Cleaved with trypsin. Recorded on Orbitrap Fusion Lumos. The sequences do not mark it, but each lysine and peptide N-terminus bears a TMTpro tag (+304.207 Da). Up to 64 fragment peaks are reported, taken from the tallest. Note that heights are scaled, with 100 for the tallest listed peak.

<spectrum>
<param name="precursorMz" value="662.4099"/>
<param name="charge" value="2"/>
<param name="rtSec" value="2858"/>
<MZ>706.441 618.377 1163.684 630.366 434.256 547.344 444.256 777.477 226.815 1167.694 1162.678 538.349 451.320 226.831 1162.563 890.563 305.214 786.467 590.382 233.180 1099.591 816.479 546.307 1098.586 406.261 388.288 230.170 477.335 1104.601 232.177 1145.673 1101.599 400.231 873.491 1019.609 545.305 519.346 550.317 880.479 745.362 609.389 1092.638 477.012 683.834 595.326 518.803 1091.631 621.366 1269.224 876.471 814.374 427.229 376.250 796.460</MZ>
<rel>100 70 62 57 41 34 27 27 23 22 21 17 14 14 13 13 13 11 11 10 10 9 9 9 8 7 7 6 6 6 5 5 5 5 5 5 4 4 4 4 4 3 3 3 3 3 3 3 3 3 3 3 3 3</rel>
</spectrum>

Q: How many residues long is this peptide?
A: 7 amino acid residues.

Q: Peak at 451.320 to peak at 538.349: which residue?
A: The two peaks differ by 87.029; this matches serine (S), residue mass 87.032.

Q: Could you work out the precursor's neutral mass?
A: Computed: 1322.805 Da. Method: (m/z − 1.00728) × 2.

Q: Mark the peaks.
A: 451.320 -> y1 +K, 538.349 -> y2 +S, 609.389 -> y3 +A, 706.441 -> y4 +P, 777.477 -> y5 +A, 890.563 -> y6 +L, 434.256 -> b1 +E, 547.344 -> b2 +L, 618.377 -> b3 +A, 786.467 -> b5 +PA, 873.491 -> b6 +S, 406.261 -> a1, 519.346 -> a2, 590.382 -> a3, 305.214 -> whole tag

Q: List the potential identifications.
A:
  ELAPASK: 0.99

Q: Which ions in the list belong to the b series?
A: b1, b2, b3, b5 and b6.

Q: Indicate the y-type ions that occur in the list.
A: y1, y2, y3, y4, y5 and y6.